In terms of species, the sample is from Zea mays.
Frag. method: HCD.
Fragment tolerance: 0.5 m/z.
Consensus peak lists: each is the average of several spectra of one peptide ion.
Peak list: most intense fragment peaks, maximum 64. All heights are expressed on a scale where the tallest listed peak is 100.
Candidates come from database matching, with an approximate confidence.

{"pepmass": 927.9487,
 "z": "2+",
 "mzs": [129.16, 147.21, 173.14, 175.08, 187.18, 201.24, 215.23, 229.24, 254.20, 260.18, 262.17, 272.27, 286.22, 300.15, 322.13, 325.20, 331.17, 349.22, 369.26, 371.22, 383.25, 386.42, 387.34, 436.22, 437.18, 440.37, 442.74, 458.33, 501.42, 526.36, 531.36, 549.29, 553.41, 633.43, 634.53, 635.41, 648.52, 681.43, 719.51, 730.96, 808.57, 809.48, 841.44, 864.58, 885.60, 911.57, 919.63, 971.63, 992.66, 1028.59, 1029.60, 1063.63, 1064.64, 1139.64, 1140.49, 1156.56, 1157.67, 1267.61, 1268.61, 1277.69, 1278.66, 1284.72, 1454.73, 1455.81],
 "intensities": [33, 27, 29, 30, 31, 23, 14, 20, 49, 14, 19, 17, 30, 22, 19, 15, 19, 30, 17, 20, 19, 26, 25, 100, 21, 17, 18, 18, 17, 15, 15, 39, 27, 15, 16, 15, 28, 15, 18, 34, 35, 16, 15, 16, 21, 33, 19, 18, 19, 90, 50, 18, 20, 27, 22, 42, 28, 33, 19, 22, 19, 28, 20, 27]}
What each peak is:
147.21 y1
262.17 y2
349.22 y3
436.22 y4
549.29 y5
648.52 y6
808.57 y7
971.63 y8
1028.59 y9
1156.56 y10
1284.72 y11
1454.73 y13
173.14 b2
272.27 b3
458.33 b5
129.16 y1-H2O
331.17 y3-H2O
531.36 y5-H2O
1139.64 y10-NH3
254.20 b3-H2O
383.25 b4-H2O
440.37 b5-H2O
553.41 b6-H2O
681.43 b7-H2O
437.18 y4 isotope
1029.60 y9 isotope
1140.49 y10-NH3 isotope
1157.67 y10 isotope
First choice: ATVEGLQQGYC[+57.0215]VISSDK
Conf.: 0.99
Modifications: carbamidomethylation on C11
Monoisotopic mass: 1853.8829 Da
Explained intensity: 54%